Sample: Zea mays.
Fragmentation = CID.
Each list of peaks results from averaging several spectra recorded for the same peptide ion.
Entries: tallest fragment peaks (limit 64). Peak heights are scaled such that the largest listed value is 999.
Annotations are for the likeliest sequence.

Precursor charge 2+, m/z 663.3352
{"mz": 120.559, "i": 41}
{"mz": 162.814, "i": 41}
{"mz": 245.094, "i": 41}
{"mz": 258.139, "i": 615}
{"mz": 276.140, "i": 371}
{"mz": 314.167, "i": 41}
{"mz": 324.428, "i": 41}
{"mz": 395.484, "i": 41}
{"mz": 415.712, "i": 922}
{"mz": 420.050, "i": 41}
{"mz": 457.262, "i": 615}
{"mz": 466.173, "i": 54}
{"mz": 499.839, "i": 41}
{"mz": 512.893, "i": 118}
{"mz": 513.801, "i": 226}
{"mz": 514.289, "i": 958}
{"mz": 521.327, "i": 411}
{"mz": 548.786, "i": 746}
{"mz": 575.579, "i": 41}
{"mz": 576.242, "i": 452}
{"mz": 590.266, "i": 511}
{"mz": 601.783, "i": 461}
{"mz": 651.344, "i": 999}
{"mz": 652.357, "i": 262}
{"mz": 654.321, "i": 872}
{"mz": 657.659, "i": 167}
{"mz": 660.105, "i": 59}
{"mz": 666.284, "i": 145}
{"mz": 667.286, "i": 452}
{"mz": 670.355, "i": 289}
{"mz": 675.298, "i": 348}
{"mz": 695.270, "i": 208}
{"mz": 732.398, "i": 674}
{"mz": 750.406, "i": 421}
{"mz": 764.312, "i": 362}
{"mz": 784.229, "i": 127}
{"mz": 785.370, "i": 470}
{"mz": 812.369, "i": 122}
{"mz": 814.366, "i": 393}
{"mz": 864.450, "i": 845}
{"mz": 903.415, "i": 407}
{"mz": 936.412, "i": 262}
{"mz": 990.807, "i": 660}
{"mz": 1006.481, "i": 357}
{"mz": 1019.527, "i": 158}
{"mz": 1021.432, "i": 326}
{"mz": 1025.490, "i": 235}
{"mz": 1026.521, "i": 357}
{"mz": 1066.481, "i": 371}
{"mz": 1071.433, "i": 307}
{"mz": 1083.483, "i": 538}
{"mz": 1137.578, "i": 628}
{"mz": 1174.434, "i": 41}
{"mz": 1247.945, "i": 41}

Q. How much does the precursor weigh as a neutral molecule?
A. Subtract 1.00728 from the m/z and multiply the result by 2: 1324.656 Da.

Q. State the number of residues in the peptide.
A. Number of residues: 12.

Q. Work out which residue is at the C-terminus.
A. Lysine, i.e. K.

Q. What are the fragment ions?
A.
457.262 y4
514.289 y5 +G
651.344 y6 +H
750.406 y7 +V
864.450 y8 +N
1137.578 y10 +IC(cam)
576.242 b5
675.298 b6 +V
812.369 b7 +H
590.266 b11++
654.321 precursor-H2O++
652.357 y6 M+1

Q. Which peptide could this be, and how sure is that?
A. STIC(cam)NVHGVNPK
Posterior probability: 0.99

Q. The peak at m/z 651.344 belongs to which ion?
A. What appears at m/z 651.344 is y6, namely the last 6 residues (HGVNPK), charge 1+.